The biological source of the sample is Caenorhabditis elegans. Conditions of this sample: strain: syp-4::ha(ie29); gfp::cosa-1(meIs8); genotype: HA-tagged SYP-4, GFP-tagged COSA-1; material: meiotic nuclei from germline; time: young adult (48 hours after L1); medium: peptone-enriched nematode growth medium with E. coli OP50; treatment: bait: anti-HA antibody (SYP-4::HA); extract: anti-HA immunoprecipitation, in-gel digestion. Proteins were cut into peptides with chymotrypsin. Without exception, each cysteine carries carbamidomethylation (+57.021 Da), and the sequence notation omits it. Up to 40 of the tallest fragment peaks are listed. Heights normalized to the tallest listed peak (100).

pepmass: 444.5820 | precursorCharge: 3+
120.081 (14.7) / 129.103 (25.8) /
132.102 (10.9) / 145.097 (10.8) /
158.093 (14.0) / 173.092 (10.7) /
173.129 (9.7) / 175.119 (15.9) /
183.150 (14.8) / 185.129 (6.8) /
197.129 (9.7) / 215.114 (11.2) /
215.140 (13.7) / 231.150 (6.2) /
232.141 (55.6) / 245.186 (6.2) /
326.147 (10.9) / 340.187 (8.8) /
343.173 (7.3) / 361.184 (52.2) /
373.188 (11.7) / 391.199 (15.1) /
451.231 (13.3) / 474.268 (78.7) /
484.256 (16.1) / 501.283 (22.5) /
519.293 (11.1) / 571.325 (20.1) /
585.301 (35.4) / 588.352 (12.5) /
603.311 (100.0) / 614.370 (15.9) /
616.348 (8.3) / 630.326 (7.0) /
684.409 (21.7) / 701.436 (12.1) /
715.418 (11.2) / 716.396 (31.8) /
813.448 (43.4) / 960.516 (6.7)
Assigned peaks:
y5: 603.311
y4: 474.268
y2: 232.141
y3: 361.184
y7: 813.448
y5-18: 585.301
y6: 716.396
b4-18: 501.283
y1: 175.119
internal DKF: 391.199
imm. F: 120.081
y1-17: 158.093
a5: 588.352
y2-17: 215.114
b4: 519.293
internal PLE: 340.187
b5: 616.348
y3-18: 343.173
y8: 960.516
Best candidate: KDKFPLEIEGR
Certainty: very strong
PTMs: none
Molecular formula: C60H98N16O18
Theoretical neutral mass: 1330.7245 Da
Mass error: -0.2 ppm
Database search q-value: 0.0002
Measured neutral mass: 1330.724 Da
Peptide ends: one end was not made by the enzyme
Residues the ladder does not order: K1-K3